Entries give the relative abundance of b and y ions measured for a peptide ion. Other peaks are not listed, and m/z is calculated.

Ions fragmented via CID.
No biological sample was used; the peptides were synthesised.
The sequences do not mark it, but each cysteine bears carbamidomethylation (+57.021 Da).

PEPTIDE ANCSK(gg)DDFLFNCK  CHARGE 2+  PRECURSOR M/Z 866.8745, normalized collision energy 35
307.143[250] = y(2);
346.118[120] = b(3);
414.707[20] = y(6)²⁺;
421.186[569] = y(3);
433.150[20] = b(4);
472.221[20] = y(7)²⁺;
529.734[10] = y(8)²⁺;
568.255[999] = y(4);
583.251[10] = b(9)²⁺;
650.803[80] = y(9)²⁺;
656.785[100] = b(10)²⁺;
675.288[170] = b(5);
681.339[619] = y(5);
694.319[50] = y(10)²⁺;
713.806[20] = b(11)²⁺;
774.334[929] = y(11)²⁺;
790.315[260] = b(6);
793.822[70] = b(12)²⁺;
828.407[679] = y(6);
831.356[230] = y(12)²⁺;
905.342[340] = b(7);
943.434[559] = y(7);
1052.410[310] = b(8);
1058.461[789] = y(8);
1165.494[579] = b(9);
1300.599[240] = y(9);
1312.563[490] = b(10);
1387.631[320] = y(10);
1426.606[150] = b(11);
1547.662[40] = y(11);
1586.636[70] = b(12)

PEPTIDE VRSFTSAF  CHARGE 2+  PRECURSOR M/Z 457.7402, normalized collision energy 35
166.086[450] = y(1);
237.123[100] = y(2);
256.177[30] = b(2);
324.155[40] = y(3);
343.209[20] = b(3);
375.201[160] = b(7)²⁺;
425.203[50] = y(4);
490.277[40] = b(4);
591.325[110] = b(5);
659.304[30] = y(6);
678.357[150] = b(6);
749.394[999] = b(7)

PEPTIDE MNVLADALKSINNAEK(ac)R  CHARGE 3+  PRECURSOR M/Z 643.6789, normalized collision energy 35
246.091[140] = b(2);
345.224[210] = y(2);
387.199[30] = y(6)²⁺;
458.243[50] = b(4);
474.267[60] = y(3);
487.257[10] = y(8)²⁺;
522.281[10] = b(10)²⁺;
529.280[50] = b(5);
545.304[50] = y(4);
551.304[90] = y(9)²⁺;
578.823[20] = b(11)²⁺;
607.846[60] = y(10)²⁺;
635.845[40] = b(12)²⁺;
659.347[40] = y(5);
692.866[30] = b(13)²⁺;
700.878[190] = y(12)²⁺;
715.344[20] = b(7);
728.385[50] = b(14)²⁺;
736.397[759] = y(13)²⁺;
773.390[140] = y(6);
792.906[999] = b(15)²⁺;
828.428[30] = b(8);
842.473[609] = y(15)²⁺;
899.495[240] = y(16)²⁺;
973.506[30] = y(8);
1043.555[20] = b(10);
1156.639[10] = b(11)

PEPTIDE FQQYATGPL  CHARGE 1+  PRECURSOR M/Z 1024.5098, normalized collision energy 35
387.224[50] = y(4);
404.193[80] = b(3);
458.261[80] = y(5);
567.256[200] = b(4);
621.324[310] = y(6);
638.293[539] = b(5);
739.341[609] = b(6);
749.383[210] = y(7);
796.362[999] = b(7);
893.415[80] = b(8)

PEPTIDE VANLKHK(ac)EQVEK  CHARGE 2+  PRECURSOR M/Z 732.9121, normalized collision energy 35
276.155[50] = y(2);
285.156[230] = b(3);
375.224[40] = y(3);
398.240[140] = b(4);
470.248[10] = y(7)²⁺;
481.775[30] = b(8)²⁺;
503.282[200] = y(4);
526.335[70] = b(5);
534.296[70] = y(8)²⁺;
545.804[60] = b(9)²⁺;
590.838[220] = y(9)²⁺;
595.338[90] = b(10)²⁺;
632.325[160] = y(5);
647.859[120] = y(10)²⁺;
659.859[509] = b(11)²⁺;
683.378[180] = y(11)²⁺;
802.430[270] = y(6);
833.499[90] = b(7);
939.489[999] = y(7);
962.542[200] = b(8);
1067.584[200] = y(8);
1090.600[130] = b(9);
1180.668[70] = y(9);
1189.669[160] = b(10);
1294.711[30] = y(10);
1318.711[60] = b(11)

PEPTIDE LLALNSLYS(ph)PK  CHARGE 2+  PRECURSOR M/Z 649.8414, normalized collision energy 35
227.175[419] = b(2);
244.166[64] = y(2);
298.213[258] = b(3);
387.675[32] = y(6)²⁺;
411.297[500] = b(4);
501.239[113] = y(8)²⁺;
525.340[113] = b(5);
536.757[97] = y(9)²⁺;
574.227[274] = y(4);
593.299[242] = y(10)²⁺;
612.372[97] = b(6);
687.311[129] = y(5);
725.456[48] = b(7);
774.343[338] = y(6);
888.519[644] = b(8);
1001.470[322] = y(8);
1055.517[113] = b(9);
1072.507[999] = y(9);
1152.570[32] = b(10);
1185.592[32] = y(10)

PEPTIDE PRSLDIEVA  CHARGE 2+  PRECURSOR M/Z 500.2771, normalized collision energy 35
189.123[60] = y(2);
318.166[10] = y(3);
341.698[30] = b(6)²⁺;
406.219[230] = b(7)²⁺;
431.250[20] = y(4);
454.277[30] = b(4);
455.753[999] = b(8)²⁺;
569.304[50] = b(5);
682.388[60] = b(6);
811.431[370] = b(7);
910.499[10] = b(8)

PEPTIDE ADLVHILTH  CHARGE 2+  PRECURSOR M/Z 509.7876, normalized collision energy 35
156.077[270] = y(1);
187.071[10] = b(2);
257.124[135] = y(2);
268.645[83] = b(5)²⁺;
300.155[385] = b(3);
310.679[250] = y(5)²⁺;
360.214[166] = y(6)²⁺;
370.208[187] = y(3);
381.729[10] = b(7)²⁺;
399.224[146] = b(4);
416.756[791] = y(7)²⁺;
432.253[31] = b(8)²⁺;
474.269[166] = y(8)²⁺;
483.293[312] = y(4);
536.283[166] = b(5);
620.352[999] = y(5);
649.367[260] = b(6);
719.420[291] = y(6);
762.451[146] = b(7);
832.504[52] = y(7);
863.499[270] = b(8)